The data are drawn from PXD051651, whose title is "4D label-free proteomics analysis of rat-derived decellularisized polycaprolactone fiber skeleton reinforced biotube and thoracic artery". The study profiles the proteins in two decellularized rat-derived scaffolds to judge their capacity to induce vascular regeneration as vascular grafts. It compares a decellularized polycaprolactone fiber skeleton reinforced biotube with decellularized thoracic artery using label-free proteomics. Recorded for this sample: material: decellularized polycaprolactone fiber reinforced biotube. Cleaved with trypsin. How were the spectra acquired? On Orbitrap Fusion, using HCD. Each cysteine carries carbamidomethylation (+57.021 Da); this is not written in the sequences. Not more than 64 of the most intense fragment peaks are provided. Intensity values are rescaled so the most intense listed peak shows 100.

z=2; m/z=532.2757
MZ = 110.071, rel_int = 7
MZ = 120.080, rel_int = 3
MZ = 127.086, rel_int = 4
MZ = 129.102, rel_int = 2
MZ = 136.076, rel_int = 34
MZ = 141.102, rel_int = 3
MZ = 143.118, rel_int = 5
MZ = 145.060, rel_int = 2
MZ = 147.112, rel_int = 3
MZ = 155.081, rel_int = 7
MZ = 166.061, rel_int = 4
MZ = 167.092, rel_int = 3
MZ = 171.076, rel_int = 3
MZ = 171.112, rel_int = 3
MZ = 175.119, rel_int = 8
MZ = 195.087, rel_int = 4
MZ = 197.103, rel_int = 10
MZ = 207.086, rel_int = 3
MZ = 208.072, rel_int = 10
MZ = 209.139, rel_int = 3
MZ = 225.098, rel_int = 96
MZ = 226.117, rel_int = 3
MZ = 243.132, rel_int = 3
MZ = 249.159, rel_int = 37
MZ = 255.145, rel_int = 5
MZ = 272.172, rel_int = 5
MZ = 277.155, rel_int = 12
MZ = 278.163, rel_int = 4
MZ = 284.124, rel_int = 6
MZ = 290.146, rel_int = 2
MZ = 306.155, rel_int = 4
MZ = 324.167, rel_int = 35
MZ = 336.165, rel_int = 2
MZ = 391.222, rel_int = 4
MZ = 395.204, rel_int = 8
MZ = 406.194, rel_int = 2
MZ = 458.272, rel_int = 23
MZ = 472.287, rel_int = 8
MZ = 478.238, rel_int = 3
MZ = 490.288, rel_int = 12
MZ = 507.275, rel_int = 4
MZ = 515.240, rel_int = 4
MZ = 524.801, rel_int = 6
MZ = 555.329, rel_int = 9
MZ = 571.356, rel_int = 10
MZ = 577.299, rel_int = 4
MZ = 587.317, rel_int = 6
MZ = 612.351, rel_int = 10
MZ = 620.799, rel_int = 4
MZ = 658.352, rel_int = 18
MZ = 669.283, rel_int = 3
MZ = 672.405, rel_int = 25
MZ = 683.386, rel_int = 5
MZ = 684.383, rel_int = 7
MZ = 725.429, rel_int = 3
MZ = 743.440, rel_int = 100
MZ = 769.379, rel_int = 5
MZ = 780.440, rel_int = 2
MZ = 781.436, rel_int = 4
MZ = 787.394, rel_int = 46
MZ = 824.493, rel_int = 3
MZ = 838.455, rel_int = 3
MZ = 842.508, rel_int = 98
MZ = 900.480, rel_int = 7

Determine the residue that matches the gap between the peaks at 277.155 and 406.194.
They sit 129.039 apart, and that matches glutamate (E) (residue mass 129.043).

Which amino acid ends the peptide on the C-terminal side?
Residue: arginine (R).

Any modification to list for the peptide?
No modifications to list.

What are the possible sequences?
YLEAEPVSR, probability 99%

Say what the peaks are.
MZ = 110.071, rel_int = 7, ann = unassigned
MZ = 120.080, rel_int = 3, ann = unassigned
MZ = 127.086, rel_int = 4, ann = unassigned
MZ = 129.102, rel_int = 2, ann = unassigned
MZ = 136.076, rel_int = 34, ann = immonium Y
MZ = 141.102, rel_int = 3, ann = unassigned
MZ = 143.118, rel_int = 5, ann = unassigned
MZ = 145.060, rel_int = 2, ann = unassigned
MZ = 147.112, rel_int = 3, ann = unassigned
MZ = 155.081, rel_int = 7, ann = unassigned
MZ = 166.061, rel_int = 4, ann = unassigned
MZ = 167.092, rel_int = 3, ann = unassigned
MZ = 171.076, rel_int = 3, ann = unassigned
MZ = 171.112, rel_int = 3, ann = unassigned
MZ = 175.119, rel_int = 8, ann = y1
MZ = 195.087, rel_int = 4, ann = unassigned
MZ = 197.103, rel_int = 10, ann = unassigned
MZ = 207.086, rel_int = 3, ann = unassigned
MZ = 208.072, rel_int = 10, ann = unassigned
MZ = 209.139, rel_int = 3, ann = unassigned
MZ = 225.098, rel_int = 96, ann = unassigned
MZ = 226.117, rel_int = 3, ann = unassigned
MZ = 243.132, rel_int = 3, ann = unassigned
MZ = 249.159, rel_int = 37, ann = a2
MZ = 255.145, rel_int = 5, ann = unassigned
MZ = 272.172, rel_int = 5, ann = unassigned
MZ = 277.155, rel_int = 12, ann = b2
MZ = 278.163, rel_int = 4, ann = unassigned
MZ = 284.124, rel_int = 6, ann = unassigned
MZ = 290.146, rel_int = 2, ann = unassigned
MZ = 306.155, rel_int = 4, ann = unassigned
MZ = 324.167, rel_int = 35, ann = unassigned
MZ = 336.165, rel_int = 2, ann = unassigned
MZ = 391.222, rel_int = 4, ann = unassigned
MZ = 395.204, rel_int = 8, ann = unassigned
MZ = 406.194, rel_int = 2, ann = b3
MZ = 458.272, rel_int = 23, ann = y4
MZ = 472.287, rel_int = 8, ann = unassigned
MZ = 478.238, rel_int = 3, ann = unassigned
MZ = 490.288, rel_int = 12, ann = unassigned
MZ = 507.275, rel_int = 4, ann = unassigned
MZ = 515.240, rel_int = 4, ann = unassigned
MZ = 524.801, rel_int = 6, ann = unassigned
MZ = 555.329, rel_int = 9, ann = unassigned
MZ = 571.356, rel_int = 10, ann = unassigned
MZ = 577.299, rel_int = 4, ann = unassigned
MZ = 587.317, rel_int = 6, ann = y5
MZ = 612.351, rel_int = 10, ann = unassigned
MZ = 620.799, rel_int = 4, ann = unassigned
MZ = 658.352, rel_int = 18, ann = y6
MZ = 669.283, rel_int = 3, ann = unassigned
MZ = 672.405, rel_int = 25, ann = unassigned
MZ = 683.386, rel_int = 5, ann = unassigned
MZ = 684.383, rel_int = 7, ann = unassigned
MZ = 725.429, rel_int = 3, ann = unassigned
MZ = 743.440, rel_int = 100, ann = unassigned
MZ = 769.379, rel_int = 5, ann = y7-H2O
MZ = 780.440, rel_int = 2, ann = unassigned
MZ = 781.436, rel_int = 4, ann = unassigned
MZ = 787.394, rel_int = 46, ann = y7
MZ = 824.493, rel_int = 3, ann = unassigned
MZ = 838.455, rel_int = 3, ann = unassigned
MZ = 842.508, rel_int = 98, ann = unassigned
MZ = 900.480, rel_int = 7, ann = y8

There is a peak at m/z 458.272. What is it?
m/z 458.272 is labelled y4, which refers to the last 4 residues (PVSR), charge 1+.

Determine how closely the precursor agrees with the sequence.
The error is +2.1 ppm relative to the theoretical m/z of 532.2746.